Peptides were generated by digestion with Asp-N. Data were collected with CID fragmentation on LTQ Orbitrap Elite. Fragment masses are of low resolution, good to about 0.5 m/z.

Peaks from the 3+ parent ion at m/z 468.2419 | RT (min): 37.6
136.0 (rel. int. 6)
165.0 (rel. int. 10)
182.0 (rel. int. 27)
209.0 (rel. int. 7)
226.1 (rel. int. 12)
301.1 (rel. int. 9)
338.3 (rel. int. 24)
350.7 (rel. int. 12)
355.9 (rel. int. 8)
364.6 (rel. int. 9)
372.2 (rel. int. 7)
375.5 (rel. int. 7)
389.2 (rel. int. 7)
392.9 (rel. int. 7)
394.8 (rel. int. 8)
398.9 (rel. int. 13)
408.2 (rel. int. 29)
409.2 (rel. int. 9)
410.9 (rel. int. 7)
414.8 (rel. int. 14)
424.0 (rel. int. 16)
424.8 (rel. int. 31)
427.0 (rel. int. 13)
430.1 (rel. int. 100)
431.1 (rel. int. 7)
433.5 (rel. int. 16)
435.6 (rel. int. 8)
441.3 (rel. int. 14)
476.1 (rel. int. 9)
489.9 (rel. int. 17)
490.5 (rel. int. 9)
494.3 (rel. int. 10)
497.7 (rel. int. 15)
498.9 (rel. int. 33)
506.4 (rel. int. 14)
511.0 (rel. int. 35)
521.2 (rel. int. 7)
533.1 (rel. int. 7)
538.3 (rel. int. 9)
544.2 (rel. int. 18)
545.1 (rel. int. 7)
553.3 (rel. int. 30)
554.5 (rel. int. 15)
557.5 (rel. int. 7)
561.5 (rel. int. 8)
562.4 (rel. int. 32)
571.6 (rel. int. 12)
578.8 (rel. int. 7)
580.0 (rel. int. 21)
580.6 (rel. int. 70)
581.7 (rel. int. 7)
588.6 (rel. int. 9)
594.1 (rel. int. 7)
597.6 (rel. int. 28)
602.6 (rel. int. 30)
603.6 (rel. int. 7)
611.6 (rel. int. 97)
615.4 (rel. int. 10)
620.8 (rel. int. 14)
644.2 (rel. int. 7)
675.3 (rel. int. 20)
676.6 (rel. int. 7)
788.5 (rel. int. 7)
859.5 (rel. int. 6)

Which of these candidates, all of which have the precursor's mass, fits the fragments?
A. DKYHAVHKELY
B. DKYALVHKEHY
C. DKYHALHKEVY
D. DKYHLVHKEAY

C. The b and y ion matches total 14 for A, 5 for B, 18 for C and 9 for D.

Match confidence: 99%
Explained peaks: immonium Y at 136.0, y1 at 182.0, b2-H2O or y5(3+) at 226.1, y5(2+) at 338.3, b6-H2O(2+) at 355.9, b6(2+) at 364.6, b3-H2O at 389.2, y6(2+) at 394.8, y7(2+) or y10(3+) at 430.1, b7(2+) at 433.5, b8(2+) at 497.7, y8(2+) at 498.9, y4-NH3 at 521.2, y4 at 538.3, b4 at 544.2, b4+i at 545.1, y9(2+) at 580.6, b10(2+) at 611.6, b5 at 615.4, y10(2+) at 644.2, y5 at 675.3, y6 at 788.5, y7 at 859.5